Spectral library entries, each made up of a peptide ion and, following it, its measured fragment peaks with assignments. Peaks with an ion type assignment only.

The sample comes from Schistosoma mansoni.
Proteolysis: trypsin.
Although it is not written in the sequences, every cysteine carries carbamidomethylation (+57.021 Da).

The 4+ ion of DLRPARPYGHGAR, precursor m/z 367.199
- 110.072 (999) = imm(H)
- 112.087 (73) = imm(R-NH3)
- 136.076 (127) = imm(Y)
- 158.092 (78) = y1-NH3
- 175.119 (363) = y1
- 201.123 (164) = a2
- 246.156 (74) = y2
- 286.152 (50) = y3-NH3
- 303.178 (514) = y3
- 385.219 (60) = b3
- 497.258 (63) = y5
- 619.331 (267) = y11++
Confidence: high

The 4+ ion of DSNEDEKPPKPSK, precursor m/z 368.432
- 102.055 (122) = imm(E)
- 129.102 (999) = y1-H2O
- 130.087 (104) = y1-NH3
- 147.113 (97) = y1
- 175.071 (198) = a2
- 185.056 (60) = b2-H2O
- 185.092 (31) = int PS
- 195.113 (38) = int PP
- 202.083 (34) = int SN
- 203.067 (27) = b2
- 216.134 (30) = y2-H2O
- 226.082 (23) = int NE-H2O
- 226.155 (135) = int KP
- 234.145 (173) = y2
- 244.093 (26) = int NE
- 313.188 (40) = y3-H2O
- 323.208 (292) = int KPP
- 327.204 (40) = y6++
- 331.197 (469) = y3
- 459.294 (28) = y4
- 507.296 (29) = int PPKPS
- 556.346 (265) = y5
- 635.388 (87) = y6-H2O
- 653.399 (666) = y6
Confidence: high

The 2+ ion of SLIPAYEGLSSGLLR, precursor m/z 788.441
- 136.076 (113) = imm(Y)
- 141.102 (143) = int PA-CO
- 169.097 (188) = int PA
- 173.129 (246) = a2
- 175.119 (107) = y1
- 201.123 (256) = b2
- 293.114 (28) = int YE
- 332.160 (87) = int PAY
- 350.135 (20) = int YEG
- 461.203 (32) = int PAYE
- 545.338 (24) = y5
- 631.840 (27) = y12++
- 632.376 (152) = y6
- 745.455 (68) = y7
- 802.478 (465) = y8
- 931.522 (322) = y9
- 1094.583 (515) = y10
- 1165.614 (300) = y11
- 1262.673 (999) = y12
Confidence: high

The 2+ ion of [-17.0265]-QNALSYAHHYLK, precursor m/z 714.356
- 110.071 (824) = imm(H)
- 129.102 (961) = y1-H2O
- 130.086 (505) = y1-NH3
- 136.076 (863) = imm(Y)
- 147.113 (662) = y1
- 201.123 (204) = int LS
- 226.081 (520) = b2
- 260.196 (237) = y2
- 269.124 (421) = a3
- 273.135 (148) = int HY-CO
- 275.125 (239) = int HH
- 297.119 (999) = b3
- 301.128 (389) = int HY
- 346.162 (182) = int AHH
- 382.208 (311) = a4
- 410.203 (310) = b4
- 423.259 (172) = y3
- 459.196 (155) = int SYAH
- 479.224 (176) = b5-H2O
- 497.236 (146) = b5
- 509.222 (155) = int YAHH
- 560.319 (405) = y4
- 697.378 (165) = y5
- 731.327 (183) = b7
- 768.413 (231) = y6
- 868.390 (171) = b8
- 931.474 (180) = y7
- 1018.506 (371) = y8
Confidence: high

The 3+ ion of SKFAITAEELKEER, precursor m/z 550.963
- 120.081 (450) = imm(F)
- 145.097 (52) = int TA-CO
- 157.134 (160) = int AI-CO
- 173.092 (82) = int TA
- 175.119 (241) = y1
- 185.129 (92) = int AI
- 191.118 (173) = int FA-CO
- 197.129 (61) = int IT-H2O
- 199.108 (87) = b2-NH3
- 215.139 (83) = int IT
- 219.113 (262) = int FA
- 304.162 (304) = y2
- 345.193 (86) = b3-H2O
- 363.203 (143) = b3
- 433.203 (141) = y3
- 561.299 (229) = y4
- 674.384 (319) = y5
- 803.427 (345) = y6
- 932.469 (471) = y7
- 1003.508 (660) = y8
- 1104.552 (999) = y9
- 1217.627 (226) = y10
Confidence: high

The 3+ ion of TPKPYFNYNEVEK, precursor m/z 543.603
- 120.081 (616) = imm(F)
- 129.102 (517) = y1-H2O
- 130.086 (96) = y1-NH3
- 136.076 (999) = imm(Y)
- 147.113 (192) = y1
- 171.113 (37) = a2
- 201.123 (71) = int EV-CO
- 226.155 (97) = int PK
- 229.119 (66) = int EV
- 233.129 (110) = int PY-CO
- 244.093 (61) = int NE
- 258.145 (157) = y2-H2O
- 261.124 (69) = int PY
- 276.155 (120) = y2
- 375.224 (102) = y3
- 587.320 (160) = b5
- 618.311 (223) = y5
- 734.384 (77) = b6
- 781.375 (161) = y6
- 878.388 (44) = y7-NH3
Confidence: high